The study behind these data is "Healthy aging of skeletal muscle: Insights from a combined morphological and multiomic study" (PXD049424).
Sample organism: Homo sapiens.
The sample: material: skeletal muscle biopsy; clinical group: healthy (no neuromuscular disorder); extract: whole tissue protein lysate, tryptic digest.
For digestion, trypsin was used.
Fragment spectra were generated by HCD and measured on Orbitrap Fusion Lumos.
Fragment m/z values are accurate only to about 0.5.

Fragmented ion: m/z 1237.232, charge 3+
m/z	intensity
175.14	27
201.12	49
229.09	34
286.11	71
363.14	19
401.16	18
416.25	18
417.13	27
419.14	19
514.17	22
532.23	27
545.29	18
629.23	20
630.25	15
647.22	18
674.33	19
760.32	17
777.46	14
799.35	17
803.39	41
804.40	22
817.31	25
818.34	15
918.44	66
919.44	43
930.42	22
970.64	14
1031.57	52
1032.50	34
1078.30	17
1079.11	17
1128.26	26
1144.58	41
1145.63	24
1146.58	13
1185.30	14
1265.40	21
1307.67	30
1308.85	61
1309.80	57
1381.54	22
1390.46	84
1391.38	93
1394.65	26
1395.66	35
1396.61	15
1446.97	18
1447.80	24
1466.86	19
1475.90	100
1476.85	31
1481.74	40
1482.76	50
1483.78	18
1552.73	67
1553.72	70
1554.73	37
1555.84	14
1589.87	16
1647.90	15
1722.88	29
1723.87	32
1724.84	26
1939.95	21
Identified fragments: y1 (175.14) | y3 (416.25) | y4 (545.29) | y5 (674.33) | y6 (803.39) | y7 (918.44) | y8 (1031.57) | y9 (1144.58) | y10 (1307.67) | y11 (1394.65) | y12 (1481.74) | y13 (1552.73) | y15 (1722.88) | y19++ (1078.30) | y21++ (1185.30) | y22++ (1265.40) | y23++ (1308.85) | y24++ (1390.46) | y25++ (1446.97) | b2 (229.09) | b3 (286.11) | b4 (417.13) | b5 (532.23) | b6 (647.22) | b7 (760.32) | b8 (817.31) | b9 (930.42) | b5-H2O (514.17) | b6-H2O (629.23) | b8-H2O (799.35) | a2 (201.12) | y6 M+1 (804.40) | b8 M+1 (818.34) | y8 M+1 (1032.50) | y9 M+1 (1145.63) | y13 M+1 (1553.72) | y15 M+1 (1723.87)
Candidates, best first:
#1 DLGMDDLGIYSC(cam)DVTDTDGIASSYLIDEEELKR as its M+1 isotope 45%
#2 another sequence or form 55%
Precursor neutral mass: 3708.674 Da (M+1 peak)